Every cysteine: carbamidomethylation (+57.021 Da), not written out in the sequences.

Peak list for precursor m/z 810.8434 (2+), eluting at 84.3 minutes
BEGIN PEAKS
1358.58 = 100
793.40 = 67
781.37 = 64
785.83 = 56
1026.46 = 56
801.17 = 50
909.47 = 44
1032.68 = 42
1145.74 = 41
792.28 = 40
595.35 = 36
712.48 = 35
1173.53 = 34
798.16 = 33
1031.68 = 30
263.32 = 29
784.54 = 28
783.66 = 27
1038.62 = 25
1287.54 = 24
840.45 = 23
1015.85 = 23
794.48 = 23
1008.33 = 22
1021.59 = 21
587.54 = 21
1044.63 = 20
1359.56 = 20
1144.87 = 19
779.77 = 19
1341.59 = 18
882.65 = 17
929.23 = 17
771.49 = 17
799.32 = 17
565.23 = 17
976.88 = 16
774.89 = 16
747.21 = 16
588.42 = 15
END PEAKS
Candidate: SCSTFEQWFNAPF
Match confidence: 99%
Next best: none in contention
Calculated mass: 1619.6715 Da; Mass error: +0.5 ppm; Matched intensity: 44%; Cleavages seen: 7 of 12; Observed mass: 1619.672 Da; Peptide ends: one end was not made by the enzyme
Peak identities:
y2 263.32
b5-H2O 565.23
y5 595.35
b6 712.48
y6 781.37
b7 840.45
y7 909.47
y8-NH3 1021.59
b8 1026.46
y8 1038.62
b9 1173.53
b10 1287.54
b11-NH3 1341.59
b11 1358.58
b11 iso1 1359.56

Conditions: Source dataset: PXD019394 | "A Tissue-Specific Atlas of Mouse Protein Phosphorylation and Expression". The sample comes from Mus musculus. Recorded for this sample: run type: fraction series; material: brain; extract: whole proteome, in-gel tryptic digest; fraction: 3. Proteolytic enzyme: trypsin. Tandem mass spectra were obtained on LTQ Orbitrap by means of CID fragmentation. Fragments were measured at unit resolution, so match them within 0.5 m/z.